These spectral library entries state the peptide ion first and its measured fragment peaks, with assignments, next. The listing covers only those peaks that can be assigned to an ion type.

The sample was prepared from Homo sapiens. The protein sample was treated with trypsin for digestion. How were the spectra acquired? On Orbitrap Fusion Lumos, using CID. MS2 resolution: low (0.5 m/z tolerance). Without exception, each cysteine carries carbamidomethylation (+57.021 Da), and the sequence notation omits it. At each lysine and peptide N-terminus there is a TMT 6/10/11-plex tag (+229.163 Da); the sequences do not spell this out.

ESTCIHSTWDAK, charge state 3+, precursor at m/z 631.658
376.3 20 y1
377.3 6 y1 isotope
447.4 67 y2
448.3 20 y2 isotope
479.6 97 b6 2+
523.0 69 b7 2+
537.6 24 y7 2+
562.4 57 y3
563.4 25 y3 isotope
573.7 36 b8 2+
626.1 100 p-H2O 3+
666.6 13 b9 2+
707.4 20 b4
708.4 8 b4 isotope
724.4 87 y10 2+
748.5 51 y4
792.5 6 a5
820.5 52 b5
821.4 35 b5 isotope
849.5 33 y5
936.6 34 y6
957.5 6 b6
Estimated confidence: high

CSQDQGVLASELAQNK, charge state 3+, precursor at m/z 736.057
376.3 38 y1
472.3 5 y2-H2O
473.4 11 y2-NH3
490.4 65 y2
491.4 4 y2 isotope
502.8 24 b7 2+
559.4 42 b8 2+
594.9 92 b9 2+
600.4 10 y3-H2O
601.5 21 y3-NH3
618.4 66 y3
619.3 6 y3 isotope
629.4 16 b10-H2O 2+
638.5 12 b10 2+
672.5 20 y4-NH3
689.5 48 y4
694.0 56 b11-H2O 2+
702.8 16 b11 2+
720.3 6 b4
750.5 6 b12-H2O 2+
759.5 84 b12 2+
795.1 100 b13 2+
802.6 17 y5
848.5 8 b5
905.5 5 b6
916.1 53 b15 2+
931.6 4 y6
1004.6 38 b7
1005.5 6 b7 isotope
1018.7 8 y7
1117.6 18 b8
1188.7 24 b9
1189.7 4 b9 isotope
1275.7 6 b10
1404.7 7 b11
Estimated confidence: high

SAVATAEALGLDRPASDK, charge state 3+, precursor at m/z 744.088
317.2 12 b1
373.7 13 y5 2+
376.3 100 y1
377.3 25 y1 isotope
388.3 16 b2
452.0 66 y6 2+
487.4 21 b3
558.4 25 b4
560.4 21 y3-H2O
650.7 14 y10 2+
659.3 16 b5
686.9 76 y11 2+
702.4 25 a6
729.5 25 y5-NH3
859.6 28 b7
860.5 18 b7 isotope
870.5 18 b16 2+
872.9 54 y15 2+
930.7 13 b8
1328.8 18 b12
Estimated confidence: high

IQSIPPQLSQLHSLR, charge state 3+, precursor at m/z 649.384
375.3 10 y3
512.4 19 y4
513.4 6 y4 isotope
540.4 15 b3-H2O
541.4 6 b3-H2O isotope
558.4 28 b3
559.4 12 b3 isotope
625.4 19 y5
626.5 9 y5 isotope
638.3 44 y11 2+
653.5 13 b4-H2O
671.5 100 b4
672.4 52 b4 isotope
840.6 15 y7
953.7 9 y8
993.6 5 b7
1178.7 8 y10
Estimated confidence: high

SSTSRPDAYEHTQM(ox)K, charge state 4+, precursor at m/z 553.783
374.8 26 b5 2+
376.6 47 y1
480.9 57 b7 2+
506.5 20 y2-NH3
523.4 42 y2
662.6 63 b10 2+
731.1 100 b11 2+
733.0 16 y10 2+
781.7 12 b12 2+
Estimated confidence: high